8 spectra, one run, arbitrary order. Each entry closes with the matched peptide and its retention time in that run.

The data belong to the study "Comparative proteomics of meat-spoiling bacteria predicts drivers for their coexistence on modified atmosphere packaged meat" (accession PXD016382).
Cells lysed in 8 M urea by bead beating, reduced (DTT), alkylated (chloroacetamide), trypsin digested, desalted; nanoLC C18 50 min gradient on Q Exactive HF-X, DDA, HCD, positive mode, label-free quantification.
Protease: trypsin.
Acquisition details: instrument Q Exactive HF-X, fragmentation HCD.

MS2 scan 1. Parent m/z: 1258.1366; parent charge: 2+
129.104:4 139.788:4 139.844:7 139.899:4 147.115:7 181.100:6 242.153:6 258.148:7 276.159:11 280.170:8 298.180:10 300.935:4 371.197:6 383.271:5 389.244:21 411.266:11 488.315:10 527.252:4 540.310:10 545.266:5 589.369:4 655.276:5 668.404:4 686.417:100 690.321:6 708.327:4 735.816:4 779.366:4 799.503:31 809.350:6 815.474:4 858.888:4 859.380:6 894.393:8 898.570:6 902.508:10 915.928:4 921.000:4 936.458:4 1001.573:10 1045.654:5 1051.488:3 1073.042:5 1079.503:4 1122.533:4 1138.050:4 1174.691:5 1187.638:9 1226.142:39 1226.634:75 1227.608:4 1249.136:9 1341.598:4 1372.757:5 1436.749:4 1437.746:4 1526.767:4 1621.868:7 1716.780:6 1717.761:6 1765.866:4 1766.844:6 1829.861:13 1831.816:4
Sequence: AAVESSYADGKM[Oxidation]DEFVLPTVIEK
Est. probability: 0.99
Next best: none in contention
Annotation: 129.104 y1-H2O, 147.115 y1, 242.153 b3, 258.148 y2-H2O, 276.159 y2, 280.170 internal PTV-H2O, 298.180 internal PTV, 371.197 b4, 389.244 y3, 411.266 internal VLPT, 488.315 y4, 527.252 b6-H2O, 540.310 internal PTVIE, 545.266 b6, 589.369 y5, 668.404 y6-H2O, 686.417 y6, 690.321 b7-H2O, 708.327 b7, 735.816 b14++, 779.366 b8, 799.503 y7, 809.350 b15++, 858.888 b16++, 894.393 b9, 898.570 y8, 1045.654 y9, 1073.042 y19++, 1079.503 b11, 1174.691 y10, 1226.142 p-CH4SO++, 1226.634 p-CH4SO++ iso1, 1249.136 p-H2O++, 1372.757 y12-CH4SO, 1436.749 y12, 1437.746 y12 iso1, 1621.868 y14, 1716.780 b16, 1829.861 b17
Elution time: 52.6 minutes

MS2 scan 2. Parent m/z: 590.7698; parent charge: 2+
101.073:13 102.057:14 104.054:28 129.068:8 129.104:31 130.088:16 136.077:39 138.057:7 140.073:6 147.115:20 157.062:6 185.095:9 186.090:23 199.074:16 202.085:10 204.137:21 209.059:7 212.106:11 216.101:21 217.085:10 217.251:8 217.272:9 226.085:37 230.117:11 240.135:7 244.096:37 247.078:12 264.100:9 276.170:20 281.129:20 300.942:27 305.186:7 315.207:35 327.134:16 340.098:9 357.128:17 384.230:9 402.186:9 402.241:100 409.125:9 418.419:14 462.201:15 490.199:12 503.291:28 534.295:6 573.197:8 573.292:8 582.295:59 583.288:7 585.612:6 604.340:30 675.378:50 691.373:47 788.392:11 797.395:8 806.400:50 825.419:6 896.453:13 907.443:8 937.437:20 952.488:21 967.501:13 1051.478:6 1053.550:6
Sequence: ENMDTSTPTGK
Est. probability: 0.99
Next best: none in contention
Annotation: 102.057 a1, 104.054 imm(M), 129.104 y1-H2O, 130.088 y1-NH3, 147.115 y1, 199.074 internal DT-H2O, 204.137 y2, 216.101 a2, 217.085 internal DT, 226.085 b2-H2O, 244.096 b2, 247.078 internal MD, 305.186 y3, 357.128 b3-H2O, 384.230 y4-H2O, 402.241 y4, 503.291 y5, 573.292 y6-NH3, 691.373 y7, 788.392 y8-H2O, 806.400 y8, 937.437 y9, 1051.478 y10
Elution time: 24.8 minutes

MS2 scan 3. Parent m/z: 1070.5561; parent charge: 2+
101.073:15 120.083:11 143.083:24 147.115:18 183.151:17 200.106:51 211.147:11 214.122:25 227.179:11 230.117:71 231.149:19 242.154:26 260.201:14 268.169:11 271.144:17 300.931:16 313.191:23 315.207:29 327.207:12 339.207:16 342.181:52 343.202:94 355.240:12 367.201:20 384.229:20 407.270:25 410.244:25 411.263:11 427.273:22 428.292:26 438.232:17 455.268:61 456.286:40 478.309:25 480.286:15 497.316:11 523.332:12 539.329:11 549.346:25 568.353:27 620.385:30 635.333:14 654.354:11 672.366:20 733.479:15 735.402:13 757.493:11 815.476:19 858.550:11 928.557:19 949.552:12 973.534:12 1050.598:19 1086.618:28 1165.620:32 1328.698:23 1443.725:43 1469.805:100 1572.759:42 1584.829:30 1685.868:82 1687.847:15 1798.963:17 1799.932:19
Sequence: AAAQLLEDYDTTDIAAAFLK
Est. probability: 0.99
Next best: none in contention
Annotation: 101.073 imm(Q), 120.083 imm(F), 143.083 b2, 147.115 y1, 214.122 b3, 260.201 y2, 271.144 internal AAQ, 313.191 internal AQL, 327.207 internal IAAA, 342.181 b4, 355.240 internal QLL, 384.229 internal AAQL, 407.270 y3, 427.273 a5, 455.268 b5, 478.309 y4, 549.346 y5, 568.353 b6, 620.385 y6, 733.479 y7, 949.552 y9, 1050.598 y10, 1165.620 y11, 1328.698 y12, 1443.725 y13, 1572.759 y14
Elution time: 64.0 minutes

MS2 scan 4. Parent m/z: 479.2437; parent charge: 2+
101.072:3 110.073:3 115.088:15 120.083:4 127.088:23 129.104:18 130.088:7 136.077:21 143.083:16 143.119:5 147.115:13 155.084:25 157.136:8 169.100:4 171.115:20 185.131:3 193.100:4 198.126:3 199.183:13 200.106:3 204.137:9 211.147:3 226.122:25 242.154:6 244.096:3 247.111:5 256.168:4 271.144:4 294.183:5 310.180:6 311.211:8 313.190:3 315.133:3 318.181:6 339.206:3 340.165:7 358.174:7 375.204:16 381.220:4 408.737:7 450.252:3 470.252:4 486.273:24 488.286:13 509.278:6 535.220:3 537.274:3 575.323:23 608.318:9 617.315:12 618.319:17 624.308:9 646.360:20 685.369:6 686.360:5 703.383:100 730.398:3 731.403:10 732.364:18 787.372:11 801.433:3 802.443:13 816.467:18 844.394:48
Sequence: IGYDQAYK
Est. probability: 0.99
Next best: none in contention
Annotation: 101.072 imm(Q), 129.104 y1-H2O, 130.088 y1-NH3, 136.077 imm(Y), 143.119 a2, 147.115 y1, 171.115 b2, 310.180 y2, 315.133 internal DQA, 381.220 y3, 509.278 y4, 624.308 y5, 787.372 y6, 844.394 y7
Looks chimeric with: GPAIMPGGQK, charge 2, m/z 478.26; its peaks: 155.084 b2, 226.122 b3, 339.206 b4, 470.252 b5, 486.273 y5, 617.315 y6, 730.398 y7
Elution time: 32.5 minutes

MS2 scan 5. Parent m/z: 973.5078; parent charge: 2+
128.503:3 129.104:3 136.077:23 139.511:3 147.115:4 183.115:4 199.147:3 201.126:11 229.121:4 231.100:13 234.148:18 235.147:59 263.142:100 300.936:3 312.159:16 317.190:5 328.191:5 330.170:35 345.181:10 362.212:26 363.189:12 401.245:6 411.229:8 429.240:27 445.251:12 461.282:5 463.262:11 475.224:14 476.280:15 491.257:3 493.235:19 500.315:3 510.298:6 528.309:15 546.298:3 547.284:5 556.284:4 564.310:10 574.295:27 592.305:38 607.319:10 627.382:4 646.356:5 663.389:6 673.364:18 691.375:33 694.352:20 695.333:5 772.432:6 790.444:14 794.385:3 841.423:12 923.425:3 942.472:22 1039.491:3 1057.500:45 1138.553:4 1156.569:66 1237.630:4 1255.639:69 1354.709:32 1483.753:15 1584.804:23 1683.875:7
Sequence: VYVTEVVVDTFSMLESK
Est. probability: 0.99
Next best: none in contention
Annotation: 129.104 y1-H2O, 136.077 imm(Y), 147.115 y1, 183.115 internal VT-H2O, 199.147 internal VV, 201.126 internal VT, 229.121 internal EV, 231.100 internal TE, 234.148 y2, 235.147 a2, 263.142 b2, 312.159 internal VTE-H2O, 328.191 internal EVV, 330.170 internal VTE, 345.181 y3-H2O, 362.212 b3, 363.189 y3, 429.240 internal VTEV, 445.251 b4-H2O, 463.262 b4, 476.280 y4, 493.235 internal YVTE, 564.310 a5, 574.295 b5-H2O, 592.305 b5, 607.319 y5, 673.364 b6-H2O, 691.375 b6, 694.352 y6, 772.432 b7-H2O, 790.444 b7, 841.423 y7, 942.472 y8, 1039.491 y9-H2O, 1057.500 y9, 1138.553 y10-H2O, 1156.569 y10, 1237.630 y11-H2O, 1255.639 y11, 1354.709 y12, 1483.753 y13, 1584.804 y14, 1683.875 y15
Elution time: 69.3 minutes

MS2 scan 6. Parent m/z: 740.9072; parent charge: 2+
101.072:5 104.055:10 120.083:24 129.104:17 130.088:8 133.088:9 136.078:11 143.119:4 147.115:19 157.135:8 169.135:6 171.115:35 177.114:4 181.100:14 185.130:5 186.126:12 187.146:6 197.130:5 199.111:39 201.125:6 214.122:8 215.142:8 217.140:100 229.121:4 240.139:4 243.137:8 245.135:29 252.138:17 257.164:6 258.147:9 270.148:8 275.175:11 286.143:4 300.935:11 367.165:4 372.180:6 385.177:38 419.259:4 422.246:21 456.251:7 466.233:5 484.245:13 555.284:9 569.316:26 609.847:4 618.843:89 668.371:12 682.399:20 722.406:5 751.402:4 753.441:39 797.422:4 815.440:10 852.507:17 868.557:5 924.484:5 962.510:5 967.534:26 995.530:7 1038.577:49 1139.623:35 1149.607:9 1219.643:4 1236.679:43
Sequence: MLPTADVALFFQK
Est. probability: 0.99
Next best: none in contention
Annotation: 101.072 imm(Q), 104.055 imm(M), 120.083 imm(F), 129.104 y1-H2O, 130.088 y1-NH3, 143.119 internal VA-CO, 147.115 y1, 157.135 internal AL-CO, 171.115 internal VA, 181.100 internal PT-H2O, 185.130 internal AL, 199.111 internal PT, 217.140 a2, 245.135 b2, 252.138 internal PTA-H2O, 257.164 y2-H2O, 258.147 y2-NH3, 270.148 internal PTA, 275.175 y2, 286.143 internal ADV, 385.177 internal PTAD, 422.246 y3, 484.245 internal PTADV, 555.284 internal PTADVA, 569.316 y4, 618.843 y11++, 682.399 y5, 753.441 y6, 852.507 y7, 967.534 y8, 1038.577 y9, 1139.623 y10, 1219.643 y11-NH3, 1236.679 y11
Elution time: 61.6 minutes

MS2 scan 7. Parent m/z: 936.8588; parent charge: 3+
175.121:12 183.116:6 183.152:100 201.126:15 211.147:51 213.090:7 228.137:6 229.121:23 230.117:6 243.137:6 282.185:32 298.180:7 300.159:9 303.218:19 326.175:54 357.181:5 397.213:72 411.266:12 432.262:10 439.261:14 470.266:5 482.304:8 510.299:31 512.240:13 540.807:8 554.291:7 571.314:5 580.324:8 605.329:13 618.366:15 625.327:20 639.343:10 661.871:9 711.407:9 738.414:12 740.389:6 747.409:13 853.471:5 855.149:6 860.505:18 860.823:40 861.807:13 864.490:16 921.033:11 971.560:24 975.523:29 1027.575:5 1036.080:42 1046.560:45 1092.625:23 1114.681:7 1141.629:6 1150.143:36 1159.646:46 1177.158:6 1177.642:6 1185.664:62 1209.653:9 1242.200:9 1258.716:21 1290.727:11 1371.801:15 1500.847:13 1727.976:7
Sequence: IDPIADIETINLELVLADLESVEKR
Est. probability: 0.99
Next best: none in contention
Annotation: 175.121 y1, 183.152 internal PI-CO, 201.126 a2, 211.147 internal PI, 213.090 internal DP, 228.137 internal IN, 229.121 b2, 243.137 internal IE, 282.185 internal PIA, 298.180 a3, 300.159 internal IAD, 303.218 y2, 326.175 b3, 357.181 internal NLE, 397.213 internal DPIA, 411.266 a4, 432.262 y3, 439.261 b4, 470.266 internal INLE, 482.304 a5, 510.299 b5, 580.324 y10++, 618.366 y5, 625.327 b6, 639.343 internal PIADIE, 738.414 b7, 747.409 y6, 860.823 y23+++, 864.490 y15++, 921.033 y16++, 971.560 y17++, 975.523 y8, 1027.575 y18-NH3++, 1036.080 y18++, 1046.560 y9, 1092.625 y19++, 1141.629 y10-H2O, 1150.143 y20++, 1159.646 y10, 1185.664 y21++, 1242.200 y22++, 1258.716 y11, 1290.727 y23++, 1371.801 y12, 1500.847 y13, 1727.976 y15
Elution time: 69.3 minutes

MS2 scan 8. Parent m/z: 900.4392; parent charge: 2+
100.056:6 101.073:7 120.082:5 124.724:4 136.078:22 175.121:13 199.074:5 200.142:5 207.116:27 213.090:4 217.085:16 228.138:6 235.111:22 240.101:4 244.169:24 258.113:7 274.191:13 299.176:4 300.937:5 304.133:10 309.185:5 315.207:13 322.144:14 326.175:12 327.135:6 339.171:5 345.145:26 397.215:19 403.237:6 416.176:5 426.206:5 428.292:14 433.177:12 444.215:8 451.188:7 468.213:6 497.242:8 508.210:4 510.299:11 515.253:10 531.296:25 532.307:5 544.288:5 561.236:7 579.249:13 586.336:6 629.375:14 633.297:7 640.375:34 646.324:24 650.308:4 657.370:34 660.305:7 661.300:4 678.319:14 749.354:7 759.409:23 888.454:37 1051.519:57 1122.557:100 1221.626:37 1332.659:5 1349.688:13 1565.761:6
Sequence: AYSEQVAYEIDQEVR
Est. probability: 0.99
Next best: none in contention
Annotation: 101.073 imm(Q), 136.078 imm(Y), 175.121 y1, 199.074 internal SE-H2O, 200.142 internal QV-CO, 207.116 a2, 217.085 internal SE, 228.138 internal QV, 235.111 b2, 240.101 internal EQ-H2O, 258.113 internal EQ, 274.191 y2, 299.176 internal QVA, 304.133 b3-H2O, 322.144 b3, 327.135 internal SEQ-H2O, 345.145 internal SEQ, 403.237 y3, 433.177 b4-H2O, 444.215 internal SEQV, 451.188 b4, 508.210 internal YSEQ, 531.296 y4, 561.236 b5-H2O, 579.249 b5, 646.324 y5, 660.305 b6-H2O, 678.319 b6, 749.354 b7, 759.409 y6, 888.454 y7, 1051.519 y8, 1122.557 y9, 1221.626 y10, 1332.659 y11-NH3, 1349.688 y11, 1565.761 y13
Elution time: 49.2 minutes